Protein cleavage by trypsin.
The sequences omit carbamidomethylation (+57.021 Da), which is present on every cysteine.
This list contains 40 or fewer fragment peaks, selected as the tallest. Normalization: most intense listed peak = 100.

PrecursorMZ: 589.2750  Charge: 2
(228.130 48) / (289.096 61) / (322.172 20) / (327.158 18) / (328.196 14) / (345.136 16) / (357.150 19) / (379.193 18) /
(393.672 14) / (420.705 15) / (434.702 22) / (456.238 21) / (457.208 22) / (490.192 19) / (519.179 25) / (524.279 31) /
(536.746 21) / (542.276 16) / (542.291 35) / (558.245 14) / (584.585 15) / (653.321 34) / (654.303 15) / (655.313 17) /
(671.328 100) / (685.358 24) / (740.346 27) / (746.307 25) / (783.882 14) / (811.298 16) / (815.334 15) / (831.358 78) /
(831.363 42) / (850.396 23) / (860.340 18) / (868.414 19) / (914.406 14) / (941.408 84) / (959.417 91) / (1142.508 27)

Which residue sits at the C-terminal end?
S (serine).

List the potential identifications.
#1 INVNTECQLS | 99%

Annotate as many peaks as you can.
228.130 b2 | 289.096 internal CQ | 345.136 internal NTE | 490.192 y4-NH3 | 519.179 internal TECQ | 524.279 b5-H2O | 542.291 b5 | 653.321 b6-H2O | 654.303 b6-NH3 | 671.328 b6 | 831.363 b7 | 941.408 b8-H2O | 959.417 b8

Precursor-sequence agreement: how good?
We calculate m/z 589.2795, so the error is -7.7 ppm.

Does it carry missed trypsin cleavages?
No.